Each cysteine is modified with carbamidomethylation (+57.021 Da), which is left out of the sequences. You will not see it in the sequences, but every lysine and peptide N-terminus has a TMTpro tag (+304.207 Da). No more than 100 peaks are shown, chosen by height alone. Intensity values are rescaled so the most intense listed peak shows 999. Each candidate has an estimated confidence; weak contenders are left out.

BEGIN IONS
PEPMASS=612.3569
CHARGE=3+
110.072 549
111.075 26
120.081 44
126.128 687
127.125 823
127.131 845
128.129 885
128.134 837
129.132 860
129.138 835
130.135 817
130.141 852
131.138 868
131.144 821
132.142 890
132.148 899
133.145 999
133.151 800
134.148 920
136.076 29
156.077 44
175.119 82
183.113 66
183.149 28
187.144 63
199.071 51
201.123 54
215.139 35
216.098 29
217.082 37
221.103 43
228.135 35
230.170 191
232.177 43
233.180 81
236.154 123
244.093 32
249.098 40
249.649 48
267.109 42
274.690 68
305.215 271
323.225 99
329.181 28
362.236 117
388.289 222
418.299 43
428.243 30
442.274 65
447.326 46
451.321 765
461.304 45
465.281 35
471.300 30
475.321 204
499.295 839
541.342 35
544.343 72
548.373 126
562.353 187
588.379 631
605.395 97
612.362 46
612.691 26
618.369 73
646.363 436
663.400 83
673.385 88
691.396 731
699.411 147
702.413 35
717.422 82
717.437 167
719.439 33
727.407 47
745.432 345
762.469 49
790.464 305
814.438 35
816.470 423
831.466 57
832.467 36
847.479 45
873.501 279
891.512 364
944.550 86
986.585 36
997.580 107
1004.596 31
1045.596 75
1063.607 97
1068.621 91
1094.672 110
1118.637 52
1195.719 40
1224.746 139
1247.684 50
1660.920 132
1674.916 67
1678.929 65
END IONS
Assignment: GISEVTLNEHK
Match confidence: secure, 99%
Chemical formula: C68[13C]14H137N17[15N]4O25; Calculated monoisotopic mass: 1834.0446 Da; Intensity explained: 80%; Bonds covered: 10 of 10; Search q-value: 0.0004; Protein's organism: Python bivittatus; Neutral mass: 1834.049 Da; Residues the ladder does not order: none
Ions assigned:
ion	m/z
H immonium	110.07
H immonium isotope	111.08
tag reporter	126.13
tag reporter	127.13
tag reporter	127.13
tag reporter	128.13
tag reporter	128.13
tag reporter	129.13
tag reporter	129.14
tag reporter	130.14
tag reporter	130.14
tag reporter	131.14
tag reporter	131.14
tag reporter	132.14
tag reporter	132.15
tag reporter	133.15
tag reporter	133.15
tag reporter	134.15
internal IS-H2O	183.11
internal TL-CO	187.14
internal SE-H2O	199.07
internal IS	201.12
internal TL	215.14
internal NE-CO	216.10
internal SE	217.08
internal LN	228.14
internal NE	244.09
internal EH-H2O	249.10
internal EH	267.11
tag ion	305.22
internal TLN	329.18
b1	362.24
a2	447.33
y1	451.32
b2	475.32
b3-H2O	544.34
b3	562.35
y2	588.38
a4	663.40
b4-H2O	673.39
b4	691.40
y3-H2O	699.41
y3	717.42
a5	762.47
b5	790.46
y4-NH3	814.44
y4	831.47
y4 isotope	832.47
b6-H2O	873.50
b6	891.51
y5	944.55
b7-H2O	986.59
b7	1004.60
y6	1045.60
b8	1118.64
b9	1247.68

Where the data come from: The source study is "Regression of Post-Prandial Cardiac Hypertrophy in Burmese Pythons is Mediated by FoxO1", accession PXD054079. Species sampled: Python bivittatus. The sample: material: heart ventricle tissue; mixed: pooled feeding timepoints (TMT multiplex). The protein sample was treated with trypsin for digestion. MS used: Q Exactive HF-X. Fragment peaks have been charge-reduced to 1+ wherever their charge could be determined.